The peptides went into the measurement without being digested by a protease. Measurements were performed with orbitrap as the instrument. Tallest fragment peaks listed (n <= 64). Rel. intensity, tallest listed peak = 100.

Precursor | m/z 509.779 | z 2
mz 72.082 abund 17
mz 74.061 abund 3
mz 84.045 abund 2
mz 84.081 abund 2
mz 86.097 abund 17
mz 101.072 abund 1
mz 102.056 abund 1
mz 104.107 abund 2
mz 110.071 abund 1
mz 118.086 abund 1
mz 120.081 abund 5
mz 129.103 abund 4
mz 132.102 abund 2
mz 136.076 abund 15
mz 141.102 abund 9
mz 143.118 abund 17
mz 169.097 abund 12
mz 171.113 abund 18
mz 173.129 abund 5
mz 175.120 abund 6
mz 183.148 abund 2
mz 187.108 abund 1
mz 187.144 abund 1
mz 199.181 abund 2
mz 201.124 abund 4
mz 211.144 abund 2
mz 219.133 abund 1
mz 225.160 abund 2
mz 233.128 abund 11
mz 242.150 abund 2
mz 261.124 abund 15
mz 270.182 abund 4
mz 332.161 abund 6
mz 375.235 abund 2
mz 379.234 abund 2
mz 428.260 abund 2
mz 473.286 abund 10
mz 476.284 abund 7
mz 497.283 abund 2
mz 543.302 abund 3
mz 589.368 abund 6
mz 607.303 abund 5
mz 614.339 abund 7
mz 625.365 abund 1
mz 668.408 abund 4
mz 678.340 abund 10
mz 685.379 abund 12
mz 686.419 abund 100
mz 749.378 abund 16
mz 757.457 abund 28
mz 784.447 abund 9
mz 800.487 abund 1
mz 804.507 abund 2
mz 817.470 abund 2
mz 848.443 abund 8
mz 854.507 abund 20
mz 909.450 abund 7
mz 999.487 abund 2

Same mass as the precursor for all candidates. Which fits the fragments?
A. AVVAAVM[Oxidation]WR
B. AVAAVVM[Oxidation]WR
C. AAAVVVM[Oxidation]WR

A: AVVAAVM[Oxidation]WR. For the b and y ions, the match counts are 7 for A, 5 for B and 2 for C.

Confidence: 99%
Interpreted peaks: imm(V) at 72.082, a2 at 143.118, b2 at 171.113, y1 at 175.120, internal VAA at 242.150, b3 at 270.182, y4-CH4SO at 543.302, y4 at 607.303, y5-CH4SO at 614.339, y5 at 678.340, y6-CH4SO at 685.379, y6 at 749.378, y7-CH4SO at 784.447, y7 at 848.443
Likely interfering peptide: YPAPLTSIR (2+), giving b2 at 261.124, b3 at 332.161, y3 at 375.235, y4 at 476.284, y5 at 589.368, y6 at 686.419, y7 at 757.457, y8 at 854.507